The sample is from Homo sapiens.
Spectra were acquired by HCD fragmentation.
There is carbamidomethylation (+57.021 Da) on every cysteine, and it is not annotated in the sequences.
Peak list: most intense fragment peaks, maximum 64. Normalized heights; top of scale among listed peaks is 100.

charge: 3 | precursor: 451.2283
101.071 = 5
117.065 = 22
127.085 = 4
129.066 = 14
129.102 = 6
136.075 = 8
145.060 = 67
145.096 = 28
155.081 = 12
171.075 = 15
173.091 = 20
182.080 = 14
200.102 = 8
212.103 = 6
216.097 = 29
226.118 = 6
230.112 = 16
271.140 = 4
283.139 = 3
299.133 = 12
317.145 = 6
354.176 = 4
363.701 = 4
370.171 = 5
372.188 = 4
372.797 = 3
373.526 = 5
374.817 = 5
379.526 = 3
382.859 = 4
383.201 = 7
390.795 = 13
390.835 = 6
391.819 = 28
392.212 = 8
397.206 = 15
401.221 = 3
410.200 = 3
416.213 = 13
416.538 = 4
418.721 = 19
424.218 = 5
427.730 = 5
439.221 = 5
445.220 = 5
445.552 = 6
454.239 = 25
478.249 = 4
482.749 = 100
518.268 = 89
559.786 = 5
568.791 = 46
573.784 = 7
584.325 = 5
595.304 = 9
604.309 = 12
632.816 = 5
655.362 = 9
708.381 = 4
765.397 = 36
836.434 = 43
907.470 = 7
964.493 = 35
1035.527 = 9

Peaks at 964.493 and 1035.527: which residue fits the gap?
Between the peaks lies a gap of 71.034, matching alanine (A), for which the residue mass is 71.037.

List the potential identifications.
SGATAGAAGGRGKGAY, probability 0.99

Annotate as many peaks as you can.
int(GA-28) at 101.071, a2 at 117.065, int(GA) at 129.066, immonium Y at 136.075, b2 at 145.060, int(AT-28) at 145.096, int(AT-18) at 155.081, int(AT) at 173.091, y1 at 182.080, int(AGA) at 200.102, int(GAT-18) at 212.103, b3 at 216.097, int(GAT) at 230.112, int(AGAA) at 271.140, b4-18 at 299.133, b4 at 317.145, b5-18 at 370.171, y8^2 at 383.201, y9^2 at 418.721, prec-18^3 at 445.220, prec-17^3 at 445.552, y10^2 at 454.239, y11^2 at 482.749, y12^2 at 518.268, y13-18^2 at 559.786, y13^2 at 568.791, y14-18^2 at 595.304, y14^2 at 604.309, y15^2 at 632.816, y7 at 708.381, y8 at 765.397, y9 at 836.434, y10 at 907.470, y11 at 964.493, y12 at 1035.527

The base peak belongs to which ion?
The identity of the m/z 482.749 peak is y11^2: the last 11 residues (GAAGGRGKGAY), charge 2+.

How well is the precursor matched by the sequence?
The m/z should be 451.2286 in theory, so the error is -0.7 ppm.